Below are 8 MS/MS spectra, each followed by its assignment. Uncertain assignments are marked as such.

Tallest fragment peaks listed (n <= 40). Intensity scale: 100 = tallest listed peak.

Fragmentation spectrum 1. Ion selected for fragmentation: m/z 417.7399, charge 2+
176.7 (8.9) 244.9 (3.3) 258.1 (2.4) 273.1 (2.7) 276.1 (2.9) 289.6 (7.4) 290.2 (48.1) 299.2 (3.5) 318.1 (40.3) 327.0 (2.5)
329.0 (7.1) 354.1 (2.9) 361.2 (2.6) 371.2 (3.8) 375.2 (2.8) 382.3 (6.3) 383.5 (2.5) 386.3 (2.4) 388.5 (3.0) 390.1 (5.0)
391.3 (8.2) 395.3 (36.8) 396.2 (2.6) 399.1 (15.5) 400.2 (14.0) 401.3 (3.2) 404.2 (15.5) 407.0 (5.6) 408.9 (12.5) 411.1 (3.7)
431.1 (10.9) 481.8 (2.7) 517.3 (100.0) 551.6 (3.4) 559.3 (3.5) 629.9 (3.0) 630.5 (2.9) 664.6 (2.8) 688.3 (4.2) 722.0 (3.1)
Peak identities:
* 276.1 = y2 +EK
* 404.2 = y3 +K
* 517.3 = y4 +L
* 361.2 = y6²⁺ +GM(+15.99)
* 318.1 = b3 +IGM(+15.99)
* 431.1 = b4 +L
* 559.3 = b5 +K
* 688.3 = b6 +E
* 258.1 = y2-H2O
* 290.2 = a3
* 408.9 = precursor-H2O²⁺
Best match: IGM(+15.99)LKEK [98%]
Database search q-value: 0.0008

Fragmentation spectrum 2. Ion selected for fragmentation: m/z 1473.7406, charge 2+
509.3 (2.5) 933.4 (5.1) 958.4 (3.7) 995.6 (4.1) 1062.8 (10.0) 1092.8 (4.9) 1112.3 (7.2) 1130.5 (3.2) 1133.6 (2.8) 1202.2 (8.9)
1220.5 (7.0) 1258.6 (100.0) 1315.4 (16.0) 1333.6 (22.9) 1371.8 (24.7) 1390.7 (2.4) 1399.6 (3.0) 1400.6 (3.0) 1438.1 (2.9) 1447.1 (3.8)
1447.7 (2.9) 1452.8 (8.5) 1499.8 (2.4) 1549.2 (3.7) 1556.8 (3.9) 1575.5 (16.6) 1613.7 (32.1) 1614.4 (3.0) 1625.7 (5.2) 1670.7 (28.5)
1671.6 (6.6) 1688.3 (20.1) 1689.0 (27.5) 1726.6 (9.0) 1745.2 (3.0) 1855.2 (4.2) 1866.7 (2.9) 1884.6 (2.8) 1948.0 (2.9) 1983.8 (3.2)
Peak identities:
* 933.4 = y9
* 1062.8 = y10 +E
* 1258.6 = y12 +PV
* 1371.8 = y13 +I
* 1499.8 = y14 +Q
* 1556.8 = y15 +G
* 1613.7 = y16 +G
* 1726.6 = y17 +L
* 1855.2 = y18 +Q
* 1983.8 = y19 +E
* 1130.5 = y21²⁺ +YI
* 1220.5 = b10
* 1333.6 = b11 +L
* 1390.7 = b12 +G
* 1447.7 = b13 +G
* 1575.5 = b14 +Q
* 1689.0 = b15 +I
* 509.3 = b5-H2O
* 1315.4 = b11-H2O
* 1670.7 = b15-H2O
* 1671.6 = b15-H2O isotope
Best match: EGQVLC(+57.02)YIEQLGGQIPVESDVSGEIVK [90%]
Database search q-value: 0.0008

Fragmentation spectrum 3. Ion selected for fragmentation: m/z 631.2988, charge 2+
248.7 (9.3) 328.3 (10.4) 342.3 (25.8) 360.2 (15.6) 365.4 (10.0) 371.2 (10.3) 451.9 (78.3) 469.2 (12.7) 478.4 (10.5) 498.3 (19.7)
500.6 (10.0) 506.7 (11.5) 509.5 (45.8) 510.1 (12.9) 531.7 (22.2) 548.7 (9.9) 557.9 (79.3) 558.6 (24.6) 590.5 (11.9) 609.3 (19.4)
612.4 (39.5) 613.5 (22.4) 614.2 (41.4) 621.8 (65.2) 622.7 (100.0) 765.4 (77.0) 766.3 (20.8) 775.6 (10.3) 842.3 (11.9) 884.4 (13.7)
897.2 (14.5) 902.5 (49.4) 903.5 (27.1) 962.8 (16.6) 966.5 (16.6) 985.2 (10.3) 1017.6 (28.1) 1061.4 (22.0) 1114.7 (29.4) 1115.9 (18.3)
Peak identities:
* 365.4 = y3 +SMK
* 478.4 = y4 +L
* 765.4 = y7 +GET
* 902.5 = y8 +H
* 451.9 = y8²⁺
* 1017.6 = y9 +D
* 509.5 = y9²⁺
* 1114.7 = y10 +P
* 557.9 = y10²⁺
* 360.2 = b3 +FPD
* 884.4 = y8-H2O
* 966.5 = b9-H2O
* 469.2 = a4
* 342.3 = b3-H2O or b6²⁺
* 622.7 = precursor-H2O²⁺
* 903.5 = y8 isotope
* 1115.9 = y10 isotope
Best match: FPDHGETLSMK [99%]
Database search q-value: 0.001; From protein: N-terminal acetyltransferase A complex auxiliary subunit NAA15 (NAA15, Q8VZM1)

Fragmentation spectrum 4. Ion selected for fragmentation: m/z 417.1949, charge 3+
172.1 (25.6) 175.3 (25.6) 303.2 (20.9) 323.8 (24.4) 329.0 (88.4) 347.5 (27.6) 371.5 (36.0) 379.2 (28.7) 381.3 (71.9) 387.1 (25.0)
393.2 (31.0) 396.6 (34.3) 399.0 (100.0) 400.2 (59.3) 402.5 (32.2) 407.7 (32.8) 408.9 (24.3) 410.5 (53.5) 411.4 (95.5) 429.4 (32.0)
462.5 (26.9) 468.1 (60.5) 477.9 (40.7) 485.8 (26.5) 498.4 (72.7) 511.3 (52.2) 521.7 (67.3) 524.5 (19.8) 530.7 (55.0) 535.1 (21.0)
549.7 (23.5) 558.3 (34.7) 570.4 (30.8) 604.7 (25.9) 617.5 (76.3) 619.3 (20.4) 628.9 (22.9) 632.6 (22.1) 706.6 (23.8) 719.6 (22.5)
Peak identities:
* 323.8 = y5²⁺
* 381.3 = y6²⁺ +D
* 175.3 = y1 or b2
* 411.4 = precursor-H2O³⁺
Best match: SSGGLSDDEINR [90%]
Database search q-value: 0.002

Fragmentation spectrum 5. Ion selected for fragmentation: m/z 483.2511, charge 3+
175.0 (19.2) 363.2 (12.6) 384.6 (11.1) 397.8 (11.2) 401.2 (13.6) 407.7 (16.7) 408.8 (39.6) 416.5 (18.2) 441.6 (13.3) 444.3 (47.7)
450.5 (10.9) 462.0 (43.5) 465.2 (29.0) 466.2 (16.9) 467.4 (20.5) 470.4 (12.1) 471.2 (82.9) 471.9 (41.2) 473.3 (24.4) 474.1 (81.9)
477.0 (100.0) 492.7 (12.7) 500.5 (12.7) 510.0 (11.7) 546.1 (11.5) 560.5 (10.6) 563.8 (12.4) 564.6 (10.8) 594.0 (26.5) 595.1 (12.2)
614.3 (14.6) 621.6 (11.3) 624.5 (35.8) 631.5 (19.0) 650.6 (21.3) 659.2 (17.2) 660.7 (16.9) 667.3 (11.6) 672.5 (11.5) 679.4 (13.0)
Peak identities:
* 624.5 = y9²⁺
* 474.1 = b7²⁺
* 631.5 = y5 or b5
Best match: EALWMWEKVQK [90%]
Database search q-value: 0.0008

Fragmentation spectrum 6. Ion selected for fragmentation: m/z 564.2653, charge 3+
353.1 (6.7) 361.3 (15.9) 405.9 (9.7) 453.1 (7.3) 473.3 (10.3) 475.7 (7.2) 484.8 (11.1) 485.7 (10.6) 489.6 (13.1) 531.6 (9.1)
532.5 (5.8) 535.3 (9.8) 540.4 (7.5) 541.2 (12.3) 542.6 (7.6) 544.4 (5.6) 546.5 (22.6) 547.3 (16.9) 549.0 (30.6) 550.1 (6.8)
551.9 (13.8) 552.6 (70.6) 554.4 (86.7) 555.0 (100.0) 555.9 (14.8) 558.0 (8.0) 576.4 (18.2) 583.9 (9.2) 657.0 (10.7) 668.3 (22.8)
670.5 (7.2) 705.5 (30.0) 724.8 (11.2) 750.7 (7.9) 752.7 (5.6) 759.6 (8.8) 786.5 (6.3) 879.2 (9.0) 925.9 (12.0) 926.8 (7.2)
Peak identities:
* 361.3 = y2 +WR
* 489.6 = y3 +Q
* 576.4 = y4 +S
* 705.5 = y5 +E
* 668.3 = y11²⁺
* 724.8 = y12²⁺ +I
* 405.9 = b7-H2O²⁺
* 657.0 = b12-H2O²⁺
Best match: ENINNKDSAESQWR [90%]
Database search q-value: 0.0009

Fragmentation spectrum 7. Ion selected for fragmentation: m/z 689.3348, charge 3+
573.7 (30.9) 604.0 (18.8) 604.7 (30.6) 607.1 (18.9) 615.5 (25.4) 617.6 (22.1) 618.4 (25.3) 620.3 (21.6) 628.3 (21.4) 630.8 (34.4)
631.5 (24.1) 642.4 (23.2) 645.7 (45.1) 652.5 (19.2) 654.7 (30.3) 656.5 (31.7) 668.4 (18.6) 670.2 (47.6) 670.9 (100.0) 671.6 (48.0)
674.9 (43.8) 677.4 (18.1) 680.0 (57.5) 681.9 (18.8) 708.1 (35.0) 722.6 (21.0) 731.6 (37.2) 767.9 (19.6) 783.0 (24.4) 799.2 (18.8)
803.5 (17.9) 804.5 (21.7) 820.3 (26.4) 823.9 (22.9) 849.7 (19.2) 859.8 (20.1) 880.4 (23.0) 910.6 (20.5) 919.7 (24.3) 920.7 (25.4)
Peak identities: no assignments
Best match: DDFLLADIMFLPAGDEGAR [45%]; or another sequence or form [55%]

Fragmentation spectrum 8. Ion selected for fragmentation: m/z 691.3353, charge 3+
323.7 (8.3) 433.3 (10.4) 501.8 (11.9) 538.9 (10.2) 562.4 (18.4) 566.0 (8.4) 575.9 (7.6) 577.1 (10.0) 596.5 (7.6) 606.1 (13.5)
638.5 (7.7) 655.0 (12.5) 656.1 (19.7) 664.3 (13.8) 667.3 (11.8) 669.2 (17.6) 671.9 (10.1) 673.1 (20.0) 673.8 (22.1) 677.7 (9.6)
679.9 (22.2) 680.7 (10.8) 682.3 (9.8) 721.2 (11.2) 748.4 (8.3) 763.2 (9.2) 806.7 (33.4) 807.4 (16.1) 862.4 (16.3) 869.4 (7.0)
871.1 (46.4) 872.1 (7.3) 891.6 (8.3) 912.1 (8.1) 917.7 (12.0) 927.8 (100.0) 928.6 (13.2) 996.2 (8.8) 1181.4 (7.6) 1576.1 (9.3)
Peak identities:
* 891.6 = y8
* 538.9 = y10²⁺ +GK
* 596.5 = y11²⁺ +D
* 763.2 = y13²⁺ +FW
* 806.7 = y14²⁺ +S
* 871.1 = y15²⁺ +E
* 927.8 = y16²⁺ +L
* 1181.4 = b10
* 721.2 = b13²⁺ +STA
* 433.3 = a4
* 667.3 = a6
* 501.8 = y9-NH3²⁺ or y9-H2O²⁺
* 862.4 = y15-NH3²⁺ or y15-H2O²⁺
Best match: FALESFWDGKSTAEDLQK [90%]
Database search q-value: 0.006

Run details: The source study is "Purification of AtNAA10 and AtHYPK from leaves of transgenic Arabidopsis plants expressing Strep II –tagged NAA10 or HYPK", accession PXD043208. Sample origin: Arabidopsis thaliana. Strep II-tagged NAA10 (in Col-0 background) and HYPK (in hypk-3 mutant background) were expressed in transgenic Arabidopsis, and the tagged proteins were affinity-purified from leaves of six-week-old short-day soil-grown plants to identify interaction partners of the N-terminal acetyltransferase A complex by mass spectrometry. The digesting enzyme was trypsin. Precursors were fragmented using CID; instrument: Q Exactive HF. Low-resolution MS/MS; allow 0.5 m/z on fragment masses.